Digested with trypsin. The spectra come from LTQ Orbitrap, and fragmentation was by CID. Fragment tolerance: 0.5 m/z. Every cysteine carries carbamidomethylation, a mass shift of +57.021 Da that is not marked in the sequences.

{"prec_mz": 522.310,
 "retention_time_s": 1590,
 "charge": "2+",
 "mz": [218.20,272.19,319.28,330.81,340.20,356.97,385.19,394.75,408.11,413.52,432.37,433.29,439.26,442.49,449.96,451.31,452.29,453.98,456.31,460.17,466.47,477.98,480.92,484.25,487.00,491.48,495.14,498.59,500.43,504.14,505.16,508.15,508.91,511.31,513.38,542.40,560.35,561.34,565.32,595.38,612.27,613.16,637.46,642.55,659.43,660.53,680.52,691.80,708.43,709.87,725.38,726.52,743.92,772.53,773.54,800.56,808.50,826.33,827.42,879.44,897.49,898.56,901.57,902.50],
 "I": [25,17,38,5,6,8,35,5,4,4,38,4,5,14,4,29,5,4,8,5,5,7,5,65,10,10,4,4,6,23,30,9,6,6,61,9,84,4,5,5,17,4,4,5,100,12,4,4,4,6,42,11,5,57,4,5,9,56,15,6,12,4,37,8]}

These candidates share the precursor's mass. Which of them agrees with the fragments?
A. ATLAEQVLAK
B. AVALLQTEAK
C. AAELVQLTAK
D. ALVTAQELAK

Candidate C. Matched b and y ions stand at 6 for A, 4 for B, 16 for C and 9 for D.

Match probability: 99%
Fragment annotation: y6 659.43; y5 560.35; b5 484.25; precursor-18^2 513.38; y7 772.53; b7 725.38; y3 319.28; y4 432.37; y8 901.57; b4 385.19; y8^2 451.31; y2 218.20; b3 272.19; b6 612.27; y8-18^2 442.49; y6 M+1 660.53; b9 897.49; b7 M+1 726.52; y9^2 487.00; y5-18 542.40; b8-18 808.50; y8 M+1 902.50; a5 456.31; b9-18 879.44; b6-17 595.38; y5 M+1 561.34; y4 M+1 433.29; b7-17 708.43; y7 M+1 773.54; b9 M+1 898.56; b6 M+1 613.16